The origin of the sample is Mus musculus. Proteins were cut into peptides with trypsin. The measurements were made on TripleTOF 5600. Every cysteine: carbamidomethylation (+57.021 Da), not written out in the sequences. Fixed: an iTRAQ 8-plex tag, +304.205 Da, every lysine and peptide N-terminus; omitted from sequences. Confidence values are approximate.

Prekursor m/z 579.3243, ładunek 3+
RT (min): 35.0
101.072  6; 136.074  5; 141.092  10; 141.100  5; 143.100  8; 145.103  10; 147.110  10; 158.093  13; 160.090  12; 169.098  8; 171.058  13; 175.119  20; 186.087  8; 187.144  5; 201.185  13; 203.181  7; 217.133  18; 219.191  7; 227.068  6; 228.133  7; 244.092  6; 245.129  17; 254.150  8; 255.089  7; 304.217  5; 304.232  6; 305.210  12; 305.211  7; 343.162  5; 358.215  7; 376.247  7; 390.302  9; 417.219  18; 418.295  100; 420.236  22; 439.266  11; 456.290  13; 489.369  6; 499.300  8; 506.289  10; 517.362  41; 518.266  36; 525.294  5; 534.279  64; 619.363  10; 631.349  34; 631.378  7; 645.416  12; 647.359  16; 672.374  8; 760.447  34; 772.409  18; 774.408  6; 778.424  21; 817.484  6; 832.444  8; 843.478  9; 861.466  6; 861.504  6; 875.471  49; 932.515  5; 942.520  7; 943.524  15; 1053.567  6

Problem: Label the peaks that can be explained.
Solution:
- y1 +R, 175.119
- y4 +GQG, 417.219
- y5 +T, 518.266
- y6 +L, 631.349
- y7 +F, 778.424
- y8 +P, 875.471
- b1 +L, 418.295
- b2 +V, 517.362
- b3 +Q, 645.416
- b4 +D, 760.447
- b5 +T, 861.504
- y1-NH3, 158.093
- b5-H2O, 843.478
- a1, 390.302
- a2, 489.369
- internal GQ, 186.087
- internal PF-CO, 217.133
- internal VQ, 228.133
- internal QD, 244.092
- internal PF, 245.129
- internal VQD, 343.162
- imm. Q, 101.072
- intact tag, 305.211

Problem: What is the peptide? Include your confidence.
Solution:
- LVQDTPFLTGQGR, almost certain